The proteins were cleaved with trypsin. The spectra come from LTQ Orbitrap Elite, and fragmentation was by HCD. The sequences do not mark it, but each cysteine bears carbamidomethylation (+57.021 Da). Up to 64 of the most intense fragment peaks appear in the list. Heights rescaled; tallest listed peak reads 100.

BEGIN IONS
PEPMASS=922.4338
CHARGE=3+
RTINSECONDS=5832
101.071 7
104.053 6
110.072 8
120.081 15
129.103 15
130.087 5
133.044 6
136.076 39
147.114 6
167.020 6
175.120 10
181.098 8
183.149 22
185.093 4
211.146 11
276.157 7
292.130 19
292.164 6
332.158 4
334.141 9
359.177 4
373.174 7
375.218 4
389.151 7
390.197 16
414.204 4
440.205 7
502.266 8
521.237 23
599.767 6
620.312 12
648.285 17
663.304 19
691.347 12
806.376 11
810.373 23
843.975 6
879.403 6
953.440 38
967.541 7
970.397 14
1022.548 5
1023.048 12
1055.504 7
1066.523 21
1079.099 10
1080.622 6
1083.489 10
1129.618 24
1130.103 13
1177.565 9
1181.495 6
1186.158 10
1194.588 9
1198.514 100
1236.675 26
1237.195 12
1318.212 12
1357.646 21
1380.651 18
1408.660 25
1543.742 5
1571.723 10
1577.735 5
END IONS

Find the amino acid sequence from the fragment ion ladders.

Precursor (3+) at m/z 922.4338: neutral mass 2764.280 Da.

Series: y; read from: C-terminus; start: water plus a proton (19.018):
y1 147.114: +128.096 = K
y2 276.157: +129.043 = E
y3 390.197: +114.040 = N
y4 521.237: +131.040 = M
y5 620.312: +99.075 = V
y6 691.347: +71.035 = A
y7 806.376: +115.029 = D
y8 953.440: +147.064 = F
y9 1066.523: +113.083 = L/I
y10 1194.588: +128.065 = Q
y11 1357.646: +163.058 = Y
Subtract the last y ion from the whole peptide (MH+): 1407.64 = a gap that this step does not resolve

b series, read from the N-terminus, beginning at a proton (1.007):
b? 375.218: +374.211 = a gap that this step does not resolve
b? 663.304: +288.086 = maybe C(+57.02) + Q; order not shown
b? 810.373: +147.069 = F
b? 970.397: +160.024 = C(+57.02)
b? 1083.489: +113.092 = L/I
b? 1198.514: +115.025 = D
b? 1408.660: +210.146 = maybe L/I + P; order not shown
b? 1571.723: +163.063 = Y

Reading, N- to C-terminus: <374.211><288.086>FCLD<210.146>YQLFDAVMNEK (unresolved stretches are given as masses). L stands for leucine or isoleucine, which have the same mass.

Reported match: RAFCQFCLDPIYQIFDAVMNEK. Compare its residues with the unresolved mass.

The gap of 374.211 is RAF, calculated 374.207.
The gap of 288.086 is C(cam)Q, calculated 288.089.
The gap of 210.146 is PI, calculated 210.137.
The whole peptide comes to 2764.281 Da, against 2764.280 measured.

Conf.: 99%
Interpreted peaks: b9 (1198.514), immonium Y (136.076), y8 (953.440), b11 (1408.660), b6 (810.373), y4 (521.237), internal PI-CO (183.149), y11 (1357.646), y9 (1066.523), internal YQ (292.130), b5 (663.304), a11 (1380.651), b10++ (648.285), y3 (390.197), y1-H2O (129.103), immonium F (120.081), b7 (970.397), y6 (691.347), y5 (620.312), internal PI (211.146), y7 (806.376), b8 (1083.489), b12 (1571.723), y10 (1194.588), internal FDA (334.141), y10-NH3 (1177.565), internal PIYQ (502.266), y3-NH3 (373.174), internal CLD (389.151), y2 (276.157), immonium Q (101.071), immonium C(cam) (133.044), immonium M (104.053), b9-NH3 (1181.495), y1 (147.114), b9++ (599.767), y1-NH3 (130.087), b5++ (332.158), b3 (375.218)